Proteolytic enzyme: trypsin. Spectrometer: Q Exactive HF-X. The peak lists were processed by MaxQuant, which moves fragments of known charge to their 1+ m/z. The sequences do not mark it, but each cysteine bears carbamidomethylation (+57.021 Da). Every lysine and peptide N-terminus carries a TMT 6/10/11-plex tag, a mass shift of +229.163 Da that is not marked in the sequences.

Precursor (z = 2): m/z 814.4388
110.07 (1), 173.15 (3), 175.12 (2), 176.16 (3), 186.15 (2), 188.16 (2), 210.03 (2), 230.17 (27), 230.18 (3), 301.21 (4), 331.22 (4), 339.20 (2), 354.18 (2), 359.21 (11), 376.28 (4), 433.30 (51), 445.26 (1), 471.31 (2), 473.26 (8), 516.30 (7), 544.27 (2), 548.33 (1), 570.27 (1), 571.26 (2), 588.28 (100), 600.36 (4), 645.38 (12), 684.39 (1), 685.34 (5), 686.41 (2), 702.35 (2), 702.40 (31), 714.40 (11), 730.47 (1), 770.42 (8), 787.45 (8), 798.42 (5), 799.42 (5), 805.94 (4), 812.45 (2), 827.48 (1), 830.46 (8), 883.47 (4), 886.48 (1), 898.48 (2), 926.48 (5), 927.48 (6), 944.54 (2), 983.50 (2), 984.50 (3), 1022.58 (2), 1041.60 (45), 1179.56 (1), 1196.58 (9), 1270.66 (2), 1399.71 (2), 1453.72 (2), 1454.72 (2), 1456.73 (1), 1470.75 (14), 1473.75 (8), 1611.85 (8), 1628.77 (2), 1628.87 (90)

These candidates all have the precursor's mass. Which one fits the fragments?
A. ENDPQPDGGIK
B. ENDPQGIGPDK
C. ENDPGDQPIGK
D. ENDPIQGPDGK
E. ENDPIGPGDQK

D, namely ENDPIQGPDGK. How many b and y ions does each candidate match? 5 for A, 7 for B, 6 for C, 13 for D and 7 for E.

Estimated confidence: almost certain, 99%
Ion assignments:
mz,ion
230.17,intact tag
331.22,a1
339.20,internal PIQ
359.21,b1
376.28,y1
433.30,y2
445.26,a2
473.26,b2
548.33,y3
570.27,b3-H2O
571.26,b3-NH3
588.28,b3
645.38,y4
684.39,y5-H2O
685.34,b4
702.40,y5
770.42,a5
798.42,b5
812.45,y6-H2O
830.46,y6
898.48,a6
926.48,b6
983.50,b7
1022.58,y8-H2O